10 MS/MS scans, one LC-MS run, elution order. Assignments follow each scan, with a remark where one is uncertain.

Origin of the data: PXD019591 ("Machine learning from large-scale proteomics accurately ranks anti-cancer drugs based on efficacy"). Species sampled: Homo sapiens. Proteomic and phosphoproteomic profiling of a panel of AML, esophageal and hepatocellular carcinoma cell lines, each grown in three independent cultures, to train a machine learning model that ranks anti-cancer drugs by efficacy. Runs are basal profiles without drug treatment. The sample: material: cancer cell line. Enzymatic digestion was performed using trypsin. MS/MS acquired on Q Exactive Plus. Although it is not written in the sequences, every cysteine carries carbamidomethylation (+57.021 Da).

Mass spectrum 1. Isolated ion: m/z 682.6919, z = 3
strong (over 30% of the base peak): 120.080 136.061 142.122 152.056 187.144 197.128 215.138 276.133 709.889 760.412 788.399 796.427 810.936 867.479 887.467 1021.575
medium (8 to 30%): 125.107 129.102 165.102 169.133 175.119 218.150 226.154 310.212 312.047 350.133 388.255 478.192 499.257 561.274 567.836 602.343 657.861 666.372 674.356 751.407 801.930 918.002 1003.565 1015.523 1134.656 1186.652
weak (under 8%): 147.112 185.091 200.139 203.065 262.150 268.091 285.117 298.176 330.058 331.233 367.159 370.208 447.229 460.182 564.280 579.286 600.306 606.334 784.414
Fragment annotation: {"147.112": "y1", "218.150": "y2", "331.233": "y3", "388.255": "y4", "796.427": "y8", "1021.575": "y10", "1134.656": "y11", "567.836": "y11^2", "215.138": "b2", "129.102": "y1-H2O", "200.139": "y2-H2O", "1003.565": "y10-H2O", "602.343": "y12-H3PO4^2", "666.372": "y13-H3PO4^2", "709.889": "y14-H3PO4^2", "760.412": "y15-H3PO4^2", "810.936": "y16-H3PO4^2", "867.479": "y17-H3PO4^2", "918.002": "y18-H3PO4^2", "197.128": "b2-H2O", "310.212": "b3-H2O", "187.144": "a2", "185.091": "int(PS)", "226.154": "int(PK)", "579.286": "int(PSSHGL)"}
Best candidate: LTLTTSQS(+79.97)LPKPSSHGLAK (confidence 95%)
Cleavages seen: 8 of 18; Protein: Hyccin (HYCC1, Q9BYI3); Measured neutral mass: 2045.054 Da; Residues whose order the peaks leave open: L1-T2, L3-S8, P10-K11, P12-H15

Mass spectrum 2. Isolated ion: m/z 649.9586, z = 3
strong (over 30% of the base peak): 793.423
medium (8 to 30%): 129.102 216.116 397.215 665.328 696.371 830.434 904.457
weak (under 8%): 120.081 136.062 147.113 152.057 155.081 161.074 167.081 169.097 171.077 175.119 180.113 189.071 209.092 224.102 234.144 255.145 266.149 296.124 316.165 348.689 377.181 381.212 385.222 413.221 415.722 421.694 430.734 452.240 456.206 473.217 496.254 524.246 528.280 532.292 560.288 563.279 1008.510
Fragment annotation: {"147.113": "y1", "234.144": "y2", "381.212": "y3", "528.280": "y4", "696.371": "y6", "348.689": "y6^2", "793.423": "y7", "397.215": "y7^2", "1008.510": "y9", "189.071": "b2", "129.102": "y1-H2O", "904.457": "y8-NH3", "452.240": "y8-H2O^2", "473.217": "b5-H3PO4", "421.694": "b9-H3PO4^2", "161.074": "a2", "155.081": "int(PG)", "169.097": "int(PA)", "266.149": "int(PPA)", "316.165": "int(PAF)", "413.221": "int(PPAF)", "560.288": "int(PPAFF)", "120.081": "immonium F"}
Best candidate: MGSKS(+79.97)PGNTSQPPAFFSK (confidence 85%); else MGS(+79.97)KSPGNTSQPPAFFSK (confidence 10%)
Positional isomers that this scan does not fully resolve.
Cleavages seen: 8 of 17; Protein: Nuclear receptor corepressor 2 (NCOR2, Q9Y618); Measured neutral mass: 1946.854 Da; Residues whose order the peaks leave open: M1-G2, S3-T9, S10-Q11, P13-A14

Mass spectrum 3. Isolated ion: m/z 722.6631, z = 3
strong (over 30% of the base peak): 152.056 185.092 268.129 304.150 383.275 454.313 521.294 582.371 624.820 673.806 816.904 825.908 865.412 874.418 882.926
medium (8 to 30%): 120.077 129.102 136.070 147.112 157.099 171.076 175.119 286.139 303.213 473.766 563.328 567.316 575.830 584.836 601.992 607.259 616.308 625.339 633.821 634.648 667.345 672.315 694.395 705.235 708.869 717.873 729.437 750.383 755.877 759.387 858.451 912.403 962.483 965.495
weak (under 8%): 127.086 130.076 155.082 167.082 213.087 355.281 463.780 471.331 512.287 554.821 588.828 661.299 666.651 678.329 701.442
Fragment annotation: {"304.150": "y3", "383.275": "b3", "454.313": "b4", "582.371": "b5", "729.437": "b6", "286.139": "y3-H2O", "127.086": "b2-NH3^2", "463.780": "b8-H3PO4^2", "521.294": "b9-H3PO4^2", "667.345": "b11-H3PO4^2", "717.873": "b12-H3PO4^2", "825.908": "b14-H3PO4^2", "882.926": "b15-H3PO4^2", "355.281": "a3", "701.442": "a6"}
Best candidate: RIIAQFS(+79.97)KDYETTDNPST (confidence 99%)
Cleavages seen: 5 of 17; Protein: NHS-like protein 2 (NHSL2, Q5HYW2); Measured neutral mass: 2164.967 Da; Residues whose order the peaks leave open: R1-I3, S7-N15, P16-T18

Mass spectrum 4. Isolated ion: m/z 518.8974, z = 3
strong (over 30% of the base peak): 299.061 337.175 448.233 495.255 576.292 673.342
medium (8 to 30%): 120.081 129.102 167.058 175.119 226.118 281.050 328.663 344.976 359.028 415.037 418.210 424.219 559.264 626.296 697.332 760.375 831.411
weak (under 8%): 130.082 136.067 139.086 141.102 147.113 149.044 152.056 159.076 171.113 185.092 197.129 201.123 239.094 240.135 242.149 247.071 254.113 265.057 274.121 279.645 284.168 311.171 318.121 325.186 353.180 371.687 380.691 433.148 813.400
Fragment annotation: {"175.119": "y1", "448.233": "y3", "576.292": "y4", "673.342": "y5", "337.175": "y5^2", "760.375": "y6", "380.691": "y6^2", "831.411": "y7", "265.057": "b2", "318.121": "y2-NH3", "559.264": "y4-NH3", "328.663": "y5-NH3^2", "371.687": "y6-H2O^2", "813.400": "y7-H2O", "254.113": "b3-H3PO4", "353.180": "b4-H3PO4", "433.148": "b4-H2O", "424.219": "b5-H3PO4", "495.255": "b6-H3PO4", "626.296": "b7-H3PO4", "697.332": "b8-H3PO4", "159.076": "int(AS)", "171.113": "int(VA)", "185.092": "int(PS)", "226.118": "int(PQ)", "242.149": "int(QL)", "274.121": "int(LC)"}
Best candidate: S(+79.97)PSVAAMASPQLCR (confidence 70%); else SPS(+79.97)VAAMASPQLCR (confidence 25%)
Positional isomers that this scan does not fully resolve.
Protein: Isoform 2 of 3-mercaptopyruvate sulfurtransferase (MPST, P25325-2); Measured neutral mass: 1553.670 Da

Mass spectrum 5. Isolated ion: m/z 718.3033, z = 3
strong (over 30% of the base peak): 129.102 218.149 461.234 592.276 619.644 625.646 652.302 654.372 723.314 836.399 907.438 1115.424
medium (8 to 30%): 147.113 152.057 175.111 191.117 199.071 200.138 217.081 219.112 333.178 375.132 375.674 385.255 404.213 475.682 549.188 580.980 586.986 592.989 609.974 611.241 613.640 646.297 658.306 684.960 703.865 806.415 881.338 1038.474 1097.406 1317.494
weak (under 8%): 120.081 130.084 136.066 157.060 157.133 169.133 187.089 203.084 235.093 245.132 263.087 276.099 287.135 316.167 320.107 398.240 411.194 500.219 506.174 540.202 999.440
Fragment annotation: {"147.113": "y1", "218.149": "y2", "333.178": "y3", "404.213": "y4", "461.234": "y5", "592.276": "y6", "723.314": "y7", "836.399": "y8", "907.438": "y9", "1038.474": "y10", "611.241": "b5", "1115.424": "b10", "1317.494": "b12", "129.102": "y1-H2O", "200.138": "y2-H2O", "398.240": "b4-H3PO4", "881.338": "b8-H2O", "1097.406": "b10-H2O", "199.071": "int(SE-H2O)", "203.084": "int(MA)", "217.081": "int(SE)", "235.093": "int(MM-CO)", "245.132": "int(IM)", "263.087": "int(MM)", "316.167": "int(MAI)", "320.107": "int(MMG)", "375.132": "int(MGAD)"}
Best candidate: KSS(+79.97)LDSNSSEMAIMMGADAK (confidence 50%); else KS(+79.97)SLDSNSSEMAIMMGADAK (confidence 40%)
Positional isomers that this scan does not fully resolve.
Protein: DENN domain-containing protein 4C (DENND4C, Q5VZ89); Measured neutral mass: 2151.888 Da

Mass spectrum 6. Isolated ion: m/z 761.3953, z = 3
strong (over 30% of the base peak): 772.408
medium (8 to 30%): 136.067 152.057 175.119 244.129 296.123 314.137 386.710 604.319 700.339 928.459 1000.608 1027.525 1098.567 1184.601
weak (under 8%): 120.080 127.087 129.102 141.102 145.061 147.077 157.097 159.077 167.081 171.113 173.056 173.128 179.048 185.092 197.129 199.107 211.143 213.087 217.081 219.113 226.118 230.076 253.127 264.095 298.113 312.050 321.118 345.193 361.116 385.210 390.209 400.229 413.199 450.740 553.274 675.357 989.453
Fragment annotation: {"175.119": "y1", "400.229": "y3", "604.319": "y5", "675.357": "y6", "772.408": "y7", "386.710": "y7^2", "1184.601": "y11", "185.092": "b2", "928.459": "b8", "1027.525": "b9", "1098.567": "b10", "167.081": "b2-H2O", "157.097": "a2", "171.113": "int(VA)", "197.129": "int(PV)", "211.143": "int(PL)", "217.081": "int(SE)", "226.118": "int(PQ)", "413.199": "int(PSEV)", "120.080": "immonium F"}
Best candidate: SPLRPT(+79.97)PVVAPSEVPAGFPQR (confidence 50%); else S(+79.97)PLRPTPVVAPSEVPAGFPQR (confidence 40%)
Positional isomers that this scan does not fully resolve.
Protein: H2.0-like homeobox protein (HLX, Q14774); Measured neutral mass: 2281.164 Da

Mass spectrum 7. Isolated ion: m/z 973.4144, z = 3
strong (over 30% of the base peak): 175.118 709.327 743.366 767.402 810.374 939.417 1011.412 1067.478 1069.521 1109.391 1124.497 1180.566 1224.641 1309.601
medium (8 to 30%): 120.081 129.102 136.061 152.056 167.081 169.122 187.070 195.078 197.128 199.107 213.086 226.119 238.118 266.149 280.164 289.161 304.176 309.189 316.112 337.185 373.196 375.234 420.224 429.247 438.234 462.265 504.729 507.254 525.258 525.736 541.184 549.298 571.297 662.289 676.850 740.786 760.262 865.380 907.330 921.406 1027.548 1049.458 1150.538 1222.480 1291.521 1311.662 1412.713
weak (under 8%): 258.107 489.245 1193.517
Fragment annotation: {"175.118": "y1", "375.234": "y3", "462.265": "y4", "549.298": "y5", "709.327": "y6", "810.374": "y7", "939.417": "y8", "1067.478": "y9", "1180.566": "y10", "1309.601": "y11", "304.176": "b2", "760.262": "b6", "907.330": "b7", "1109.391": "b9", "1222.480": "b10", "740.786": "b13^2", "266.149": "y5-H2O^2", "921.406": "y8-H2O", "1049.458": "y9-H2O", "373.196": "b3-H3PO4", "541.184": "b4-NH3", "662.289": "b6-H3PO4", "1011.412": "b9-H3PO4", "1124.497": "b10-H3PO4", "187.070": "int(GE)", "258.107": "int(QE)", "316.112": "int(GEE)", "120.081": "immonium F"}
Best candidate: RFS(+79.97)SSDFSDLSNGEELQETCSSSLR (confidence 45%); else RFSS(+79.97)SDFSDLSNGEELQETCSSSLR (confidence 25%); else RFSSS(+79.97)DFSDLSNGEELQETCSSSLR (confidence 20%)
Positional isomers that this scan does not fully resolve.
Protein: Nuclear autoantigen Sp-100 (SP100, P23497); Measured neutral mass: 2917.221 Da

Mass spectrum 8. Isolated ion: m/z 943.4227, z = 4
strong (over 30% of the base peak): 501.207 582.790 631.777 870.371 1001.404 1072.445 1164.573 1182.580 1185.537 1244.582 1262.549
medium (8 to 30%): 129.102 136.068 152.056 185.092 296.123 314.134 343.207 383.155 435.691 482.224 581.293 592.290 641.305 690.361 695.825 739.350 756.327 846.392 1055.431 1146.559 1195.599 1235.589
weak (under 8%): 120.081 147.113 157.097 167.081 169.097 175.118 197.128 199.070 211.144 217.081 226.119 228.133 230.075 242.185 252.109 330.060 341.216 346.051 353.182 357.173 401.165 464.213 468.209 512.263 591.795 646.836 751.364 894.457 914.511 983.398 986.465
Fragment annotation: {"175.118": "y1", "343.207": "y3", "1262.549": "y12", "631.777": "y12^2", "695.825": "y13^2", "464.213": "y13^3", "252.109": "b2", "512.263": "b4", "641.305": "b5", "756.327": "b6", "870.371": "b7", "435.691": "b7^2", "1001.404": "b8", "501.207": "b8^2", "1072.445": "b9", "1185.537": "b10", "1164.573": "y12-H3PO4", "582.790": "y12-H3PO4^2", "646.836": "y13-H3PO4^2", "1244.582": "y24-H3PO4^2", "983.398": "b8-H2O", "1055.431": "b9-NH3", "157.097": "int(PS-CO)", "167.081": "int(PS-H2O)", "169.097": "int(PA)", "185.092": "int(PS)", "199.070": "int(SE-H2O)", "211.144": "int(LP)", "217.081": "int(SE)", "228.133": "int(NL)", "230.075": "int(DN)", "242.185": "int(LK)", "296.123": "int(PSE-H2O)", "314.134": "int(PSE)", "353.182": "int(PPTG)", "120.081": "immonium F"}
Best candidate: HNLFEDNMALPSES(+79.97)VSSLTDLKPPTGSNQAS(+79.97)PAR (confidence 25%); else HNLFEDNMALPS(+79.97)ESVSSLTDLKPPTGSNQAS(+79.97)PAR (confidence 20%); else HNLFEDNMALPSESVS(+79.97)SLTDLKPPTGSNQAS(+79.97)PAR (confidence 20%); else HNLFEDNMALPSESVSS(+79.97)LTDLKPPTGSNQAS(+79.97)PAR (confidence 15%); else something unlisted (confidence 20%)
Positional isomers that this scan does not fully resolve.
Measured neutral mass: 3769.662 Da

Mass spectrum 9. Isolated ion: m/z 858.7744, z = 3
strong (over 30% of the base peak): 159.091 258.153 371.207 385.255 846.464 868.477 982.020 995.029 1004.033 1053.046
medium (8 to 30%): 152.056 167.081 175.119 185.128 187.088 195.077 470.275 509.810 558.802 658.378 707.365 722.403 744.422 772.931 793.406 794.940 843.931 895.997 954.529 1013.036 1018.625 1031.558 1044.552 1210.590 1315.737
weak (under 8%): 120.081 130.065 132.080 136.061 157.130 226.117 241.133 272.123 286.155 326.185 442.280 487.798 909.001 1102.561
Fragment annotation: {"175.119": "y1", "385.255": "y3", "558.802": "y9^2", "707.365": "y12^2", "793.406": "y14^2", "843.931": "y15^2", "1102.561": "y20^2", "185.128": "b2", "371.207": "b3", "470.275": "b4", "509.810": "y9-H3PO4^2", "1315.737": "y12-H3PO4", "658.378": "y12-H3PO4^2", "744.422": "y14-H3PO4^2", "794.940": "y15-H3PO4^2", "868.477": "y16-H3PO4^2", "1004.033": "y19-H3PO4^2", "442.280": "a4", "272.123": "int(VGD)", "286.155": "int(WV)", "120.081": "immonium F", "159.091": "immonium W"}
Best candidate: LAWVGDVFTATPAEPRPLTS(+79.97)PLR (confidence 80%); else LAWVGDVFTATPAEPRPLT(+79.97)SPLR (confidence 10%)
Positional isomers that this scan does not fully resolve.
Protein: Protein PRRC2A (PRRC2A, P48634); Measured neutral mass: 2573.301 Da

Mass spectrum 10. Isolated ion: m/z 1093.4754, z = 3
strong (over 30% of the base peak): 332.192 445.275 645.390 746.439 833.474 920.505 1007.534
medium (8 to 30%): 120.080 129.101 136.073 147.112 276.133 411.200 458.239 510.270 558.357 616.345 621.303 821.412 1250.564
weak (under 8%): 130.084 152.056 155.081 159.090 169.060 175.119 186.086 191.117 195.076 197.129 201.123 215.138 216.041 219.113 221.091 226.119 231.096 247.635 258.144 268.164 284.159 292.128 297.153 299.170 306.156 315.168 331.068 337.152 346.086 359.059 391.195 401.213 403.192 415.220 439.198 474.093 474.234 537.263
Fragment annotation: {"147.112": "y1", "332.192": "y3", "445.275": "y4", "558.357": "y5", "645.390": "y6", "746.439": "y7", "833.474": "y8", "920.505": "y9", "1007.534": "y10", "1250.564": "y11", "219.113": "b2", "276.133": "b3", "439.198": "b4", "129.101": "y1-H2O", "130.084": "y1-NH3", "258.144": "y2-NH3", "315.168": "y3-NH3", "621.303": "b6-H2O", "821.412": "b8-H2O", "191.117": "a2", "411.200": "a4", "186.086": "int(GQ)", "201.123": "int(VT)", "221.091": "int(GY)", "231.096": "int(TE)", "292.128": "int(AGY)", "299.170": "int(LGQ)", "331.068": "int(Y(+79.97)S)", "346.086": "int(DDD)", "391.195": "int(AGYV)", "415.220": "int(ATEL)", "474.093": "int(DDY(+79.97))", "120.080": "immonium F", "216.041": "immonium Y(ph)"}
Best candidate: FAGYVTSIAATELEDDDDDY(+79.97)SSSTSLLGQK (confidence 30%); else FAGYVTS(+79.97)IAATELEDDDDDYSSSTSLLGQK (confidence 25%); else FAGYVT(+79.97)SIAATELEDDDDDYSSSTSLLGQK (confidence 20%); else FAGYVTSIAAT(+79.97)ELEDDDDDYSSSTSLLGQK (confidence 15%)
Positional isomers that this scan does not fully resolve.
Protein: Splicing factor 3B subunit 1 (SF3B1, O75533); Measured neutral mass: 3277.404 Da